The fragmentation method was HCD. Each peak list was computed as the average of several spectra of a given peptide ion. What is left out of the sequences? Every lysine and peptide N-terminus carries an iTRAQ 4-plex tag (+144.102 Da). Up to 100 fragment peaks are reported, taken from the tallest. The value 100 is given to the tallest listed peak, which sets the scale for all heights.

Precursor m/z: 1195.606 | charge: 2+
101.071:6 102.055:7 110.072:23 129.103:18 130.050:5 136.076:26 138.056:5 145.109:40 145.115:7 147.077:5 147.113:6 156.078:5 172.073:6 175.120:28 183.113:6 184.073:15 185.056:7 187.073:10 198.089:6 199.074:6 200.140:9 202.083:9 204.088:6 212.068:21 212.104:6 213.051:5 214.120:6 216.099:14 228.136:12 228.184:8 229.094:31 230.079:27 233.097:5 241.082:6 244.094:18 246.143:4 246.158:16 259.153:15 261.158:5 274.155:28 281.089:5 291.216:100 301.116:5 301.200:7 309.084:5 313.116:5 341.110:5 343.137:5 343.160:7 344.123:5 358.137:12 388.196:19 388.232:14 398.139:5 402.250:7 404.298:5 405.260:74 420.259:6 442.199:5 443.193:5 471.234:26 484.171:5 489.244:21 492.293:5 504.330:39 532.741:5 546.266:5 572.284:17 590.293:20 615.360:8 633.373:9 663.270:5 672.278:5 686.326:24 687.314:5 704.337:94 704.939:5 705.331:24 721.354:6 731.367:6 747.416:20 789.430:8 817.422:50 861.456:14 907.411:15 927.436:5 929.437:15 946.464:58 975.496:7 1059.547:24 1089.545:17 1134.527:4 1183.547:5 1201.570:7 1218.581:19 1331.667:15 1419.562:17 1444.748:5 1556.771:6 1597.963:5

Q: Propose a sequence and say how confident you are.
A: ENTTNIEIIENNNNEVNK
Reliability: 99%

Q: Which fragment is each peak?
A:
102.055 → E immonium
145.109 → intact tag
198.089 → internal-NT-H2O
200.140 → internal-NI-CO
214.120 → internal-VN
216.099 → internal-NT
228.136 → internal-NI
229.094 → internal-NN
244.094 → internal-EN
246.158 → a1+
274.155 → b1+
291.216 → y1+
343.137 → internal-NNN
343.160 → internal-NEV
358.137 → internal-ENN
388.196 → b2+
388.232 → y2-NH3+
405.260 → y2+
471.234 → b3-H2O+
489.244 → b3+
504.330 → y3+
572.284 → b4-H2O+
590.293 → b4+
615.360 → y4-H2O+
633.373 → y4+
686.326 → b5-H2O+
687.314 → b5-NH3+
704.337 → b5+
705.331 → b5+ M+1
747.416 → y5+
789.430 → a6+
817.422 → b6+
861.456 → y6+
929.437 → b7-NH3+
946.464 → b7+
975.496 → y7+
1059.547 → b8+
1089.545 → y8+
1201.570 → y9-NH3+
1218.581 → y9+
1331.667 → y10+
1444.748 → y11+
1556.771 → y12-NH3+

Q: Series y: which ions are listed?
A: y1, y2, y3, y4, y5, y6, y7, y8, y9, y10 and y11.